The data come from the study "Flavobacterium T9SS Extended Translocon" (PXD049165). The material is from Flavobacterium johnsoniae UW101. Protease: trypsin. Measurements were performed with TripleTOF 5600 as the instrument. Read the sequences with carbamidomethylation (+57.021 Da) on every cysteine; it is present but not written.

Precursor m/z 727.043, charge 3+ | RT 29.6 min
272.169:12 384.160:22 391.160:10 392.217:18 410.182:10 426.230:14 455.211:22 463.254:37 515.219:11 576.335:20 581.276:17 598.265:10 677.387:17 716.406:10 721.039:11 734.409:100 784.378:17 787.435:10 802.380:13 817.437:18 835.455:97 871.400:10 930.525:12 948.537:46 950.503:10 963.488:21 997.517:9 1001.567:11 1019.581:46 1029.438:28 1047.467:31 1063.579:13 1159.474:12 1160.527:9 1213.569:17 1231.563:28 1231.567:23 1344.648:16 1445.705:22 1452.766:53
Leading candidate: QTNGAGSWSTGLALTGTLATGSK, 0.90
PTMs: none
Molecular formula: C92H151N27O34
Share of listed intensity explained: 68%
Protein's organism: Flavobacterium johnsoniae
Neutral mass: 2178.107 Da
Peak assignments: 384.160: b4-NH3, 392.217: y4, 463.254: y5, 576.335: y6, 598.265: b7-H2O, 677.387: y7, 716.406: y8-H2O, 721.039: precursor-H2O^3, 734.409: y8, 817.437: y9-H2O, 835.455: y9, 930.525: y10-H2O, 948.537: y10, 1001.567: y11-H2O, 1019.581: y11, 1029.438: b11-H2O, 1047.467: b11, 1160.527: b12, 1213.569: b13-H2O, 1231.567: b13, 1344.648: b14, 1445.705: b15